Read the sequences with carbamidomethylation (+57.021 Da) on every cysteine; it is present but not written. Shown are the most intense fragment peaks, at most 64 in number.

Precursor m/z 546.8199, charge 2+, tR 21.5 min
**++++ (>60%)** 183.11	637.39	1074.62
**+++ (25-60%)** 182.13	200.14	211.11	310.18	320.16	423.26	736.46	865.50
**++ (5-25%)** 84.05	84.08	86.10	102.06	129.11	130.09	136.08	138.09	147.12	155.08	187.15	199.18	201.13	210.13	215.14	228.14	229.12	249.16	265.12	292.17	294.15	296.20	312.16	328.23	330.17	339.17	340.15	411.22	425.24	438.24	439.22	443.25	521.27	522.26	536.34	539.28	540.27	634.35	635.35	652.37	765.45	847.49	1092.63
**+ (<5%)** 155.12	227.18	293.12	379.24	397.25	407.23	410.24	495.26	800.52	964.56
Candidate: QVEVTLLYK
Confidence in the match: very high
Mods: none | Elemental formula: C51H85N11O15 | Precursor mass error: +2.4 ppm | From protein: Antigen Sm21.7 (MS3_00002086, A0A094ZTT8)
Annotated peaks: y1 at 147.12; a2 at 200.14; b2-H2O at 210.13; b2-NH3 at 211.11; b2 at 228.14; y2-H2O at 292.17; y2 at 310.18; int. EVT-H2O at 312.16; int. TLL at 328.23; int. EVT at 330.17; b3-H2O at 339.17; b3-NH3 at 340.15; y3 at 423.26; b4-H2O at 438.24; b4-NH3 at 439.22; int. EVTL at 443.25; y4 at 536.34; b5-H2O at 539.28; b5-NH3 at 540.27; y5 at 637.39; b6-H2O at 652.37; y6 at 736.46; b7-H2O at 765.45; y7-H2O at 847.49; y7 at 865.50; y8 at 964.56; prec at 1092.63

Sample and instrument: The sample analysed here came from Schistosoma haematobium. The sample: run type: fraction series; strain: Egyptian strain; extract: OFFGEL fraction, trypsin digest; fraction: 9. Proteolysis was carried out with trypsin. The mass spectrometer used for acquisition was TripleTOF 5600.